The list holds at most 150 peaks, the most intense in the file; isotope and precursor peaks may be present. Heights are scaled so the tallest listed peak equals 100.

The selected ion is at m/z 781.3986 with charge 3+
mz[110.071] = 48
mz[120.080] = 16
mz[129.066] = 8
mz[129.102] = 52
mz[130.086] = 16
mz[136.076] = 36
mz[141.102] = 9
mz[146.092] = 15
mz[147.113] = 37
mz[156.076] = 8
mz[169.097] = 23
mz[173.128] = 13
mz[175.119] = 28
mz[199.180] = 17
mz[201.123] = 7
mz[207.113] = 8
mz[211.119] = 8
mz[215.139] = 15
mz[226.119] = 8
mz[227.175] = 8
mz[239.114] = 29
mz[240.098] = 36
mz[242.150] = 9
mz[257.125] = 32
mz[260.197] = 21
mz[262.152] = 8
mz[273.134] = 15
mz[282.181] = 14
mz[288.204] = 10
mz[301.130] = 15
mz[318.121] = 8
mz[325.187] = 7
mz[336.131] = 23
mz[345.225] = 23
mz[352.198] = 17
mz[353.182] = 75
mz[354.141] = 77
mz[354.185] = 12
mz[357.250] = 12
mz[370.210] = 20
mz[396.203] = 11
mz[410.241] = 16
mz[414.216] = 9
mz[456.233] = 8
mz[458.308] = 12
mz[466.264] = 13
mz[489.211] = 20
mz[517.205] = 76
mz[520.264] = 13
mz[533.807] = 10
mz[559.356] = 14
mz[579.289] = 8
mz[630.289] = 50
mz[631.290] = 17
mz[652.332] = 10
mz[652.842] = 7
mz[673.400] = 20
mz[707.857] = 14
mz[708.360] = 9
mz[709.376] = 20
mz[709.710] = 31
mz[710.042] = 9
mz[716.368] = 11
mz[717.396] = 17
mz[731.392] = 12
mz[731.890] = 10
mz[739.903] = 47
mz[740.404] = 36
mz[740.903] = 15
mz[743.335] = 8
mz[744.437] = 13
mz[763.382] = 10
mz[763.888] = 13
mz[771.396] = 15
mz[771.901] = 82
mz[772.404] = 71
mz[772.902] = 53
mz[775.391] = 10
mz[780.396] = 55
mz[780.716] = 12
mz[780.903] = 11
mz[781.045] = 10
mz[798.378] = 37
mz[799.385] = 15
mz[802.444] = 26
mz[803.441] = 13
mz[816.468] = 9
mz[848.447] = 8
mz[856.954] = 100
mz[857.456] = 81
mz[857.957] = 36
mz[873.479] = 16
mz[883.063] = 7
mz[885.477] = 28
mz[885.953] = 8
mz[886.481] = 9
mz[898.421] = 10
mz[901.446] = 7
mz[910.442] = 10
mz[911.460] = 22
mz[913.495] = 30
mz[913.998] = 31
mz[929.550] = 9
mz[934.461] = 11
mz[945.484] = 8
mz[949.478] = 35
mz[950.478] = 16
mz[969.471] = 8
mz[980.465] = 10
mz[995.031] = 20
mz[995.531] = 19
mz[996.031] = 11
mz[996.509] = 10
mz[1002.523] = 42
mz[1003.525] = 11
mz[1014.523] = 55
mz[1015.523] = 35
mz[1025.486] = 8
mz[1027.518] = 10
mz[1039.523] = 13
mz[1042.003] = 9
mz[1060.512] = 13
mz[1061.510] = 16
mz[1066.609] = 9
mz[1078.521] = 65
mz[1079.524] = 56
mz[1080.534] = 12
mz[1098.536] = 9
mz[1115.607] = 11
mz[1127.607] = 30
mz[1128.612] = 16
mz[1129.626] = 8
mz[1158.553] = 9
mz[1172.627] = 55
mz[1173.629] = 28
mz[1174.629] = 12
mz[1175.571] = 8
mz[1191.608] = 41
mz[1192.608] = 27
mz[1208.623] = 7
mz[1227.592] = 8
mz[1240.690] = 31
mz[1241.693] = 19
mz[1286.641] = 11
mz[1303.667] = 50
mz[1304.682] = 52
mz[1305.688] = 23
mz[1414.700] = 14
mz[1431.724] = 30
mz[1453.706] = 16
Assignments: 147.113 = y1 +K; 260.197 = y2 +I; 744.437 = y6; 873.479 = y7 +E; 1002.523 = y8 +E; 1115.607 = y9 +I; 1172.627 = y10 +G; 1303.667 = y11 +M; 652.332 = y11++; 1431.724 = y12 +Q; 716.368 = y12++; 856.954 = y15++ +PAI; 913.495 = y16++ +L; 995.031 = y17++ +Y; 709.376 = y18+++ +H; 354.141 = b3 +SEH; 517.205 = b4 +Y; 630.289 = b5 +L; 798.378 = b7 +PA; 911.460 = b8 +I; 456.233 = b8++; 1039.523 = b9 +Q; 520.264 = b9++; 1227.592 = b11 +MG; 1042.003 = b18++; 1098.536 = b19++ +I; 129.102 = y1-H2O; 130.086 = y1-NH3; 1286.641 = y11-NH3; 1414.700 = y12-NH3; 707.857 = y12-NH3++; 848.447 = y15-NH3++; 336.131 = b3-H2O; 489.211 = a4; 775.391 = precursor-H2O+++; 282.181 = int. LPA; 410.241 = int. PAIQ; 414.216 = int. HYL; 110.071 = immonium H; 136.076 = immonium Y; 631.290 = b5 isotope; 708.360 = y12-NH3++ isotope; 709.710 = y18+++ isotope; 710.042 = y18+++ 2nd isotope; 799.385 = b7 isotope; 857.456 = y15++ isotope; 857.957 = y15++ 2nd isotope; 913.998 = y16++ isotope; 995.531 = y17++ isotope; 996.031 = y17++ 2nd isotope; 1003.525 = y8 isotope; 1173.629 = y10 isotope; 1174.629 = y10 2nd isotope
Possible identities:
1. SEHYLPAIQMGIEEQRAEIK (0.99)
Modified residues: none
Share of listed intensity explained: 42%
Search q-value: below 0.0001
Order not fixed by the main ion series: S1-E2, P6-A7, Q15-E18

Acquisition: organism=Prevotella intermedia ATCC 25611 = DSM 20706. Experimental condition: strain: ATCC 25611; medium: brain-heart infusion and tryptic soy broth with hemin, vitamin K and cysteine; time: 24 h growth. Cleavage enzyme: trypsin. Measured on Orbitrap Fusion Lumos.